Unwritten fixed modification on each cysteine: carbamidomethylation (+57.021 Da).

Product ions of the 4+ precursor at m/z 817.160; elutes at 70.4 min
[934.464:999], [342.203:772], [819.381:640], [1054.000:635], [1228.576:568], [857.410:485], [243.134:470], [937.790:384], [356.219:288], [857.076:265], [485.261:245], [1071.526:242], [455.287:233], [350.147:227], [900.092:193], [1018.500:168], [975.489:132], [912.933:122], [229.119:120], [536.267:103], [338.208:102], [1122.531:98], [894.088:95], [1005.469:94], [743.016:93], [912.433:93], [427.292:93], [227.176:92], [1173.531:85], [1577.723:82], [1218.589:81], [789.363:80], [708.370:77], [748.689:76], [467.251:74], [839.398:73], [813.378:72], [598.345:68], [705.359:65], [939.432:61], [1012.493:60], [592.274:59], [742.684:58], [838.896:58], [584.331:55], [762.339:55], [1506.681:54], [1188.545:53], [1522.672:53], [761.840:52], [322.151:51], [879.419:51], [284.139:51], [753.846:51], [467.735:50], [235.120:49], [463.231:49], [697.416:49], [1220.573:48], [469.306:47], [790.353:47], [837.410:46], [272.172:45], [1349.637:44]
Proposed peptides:
* LVEIIEIPDHPWFVACQFHPEFTSTPR (prob. 0.99)
Modified residues: only the fixed ones
Calculated mass: 3264.6066 Da
Explained intensity: 88%
Bond coverage: 19 of 26
Protein match: CTP synthase (pyrG, Q7N836)
Position in protein: 497-523
Order not shown by the fragments: L1-V2, P8-D9, C16-Q17, F22-T25, P26-R27
Marked peaks:
272.172 y(2)
708.370 y(6)
837.410 y(7)
934.464 y(8)
467.735 y(8)^2
1071.526 y(9)
536.267 y(9)^2
1218.589 y(10)
1506.681 y(12)
753.846 y(12)^2
1577.723 y(13)
789.363 y(13)^2
838.896 y(14)^2
912.433 y(15)^2
1005.469 y(16)^2
1054.000 y(17)^2
1122.531 y(18)^2
748.689 y(18)^3
1228.576 y(20)^2
819.381 y(20)^3
857.076 y(21)^3
1349.637 y(22)^2
900.092 y(22)^3
937.790 y(23)^3
975.489 y(24)^3
1018.500 y(25)^3
342.203 b(3)
455.287 b(4)
697.416 b(6)
427.292 a(4)
227.176 II internal
229.119 VE internal
235.120 HP internal
243.134 EI internal
284.139 PW internal
338.208 EII-18 internal
350.147 PDH internal
356.219 EII internal
463.231 IPDH internal
469.306 IIEI internal
485.261 EIIE internal
839.398 y(14)^2 isotope
857.410 y(21)^3 isotope
912.933 y(15)^2 isotope

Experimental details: Species: Photorhabdus laumondii. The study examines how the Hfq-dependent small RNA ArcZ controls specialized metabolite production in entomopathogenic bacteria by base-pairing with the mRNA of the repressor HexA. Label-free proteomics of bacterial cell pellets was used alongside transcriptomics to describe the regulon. Proteins were subjected to digestion with trypsin. Analysis was carried out on Q Exactive.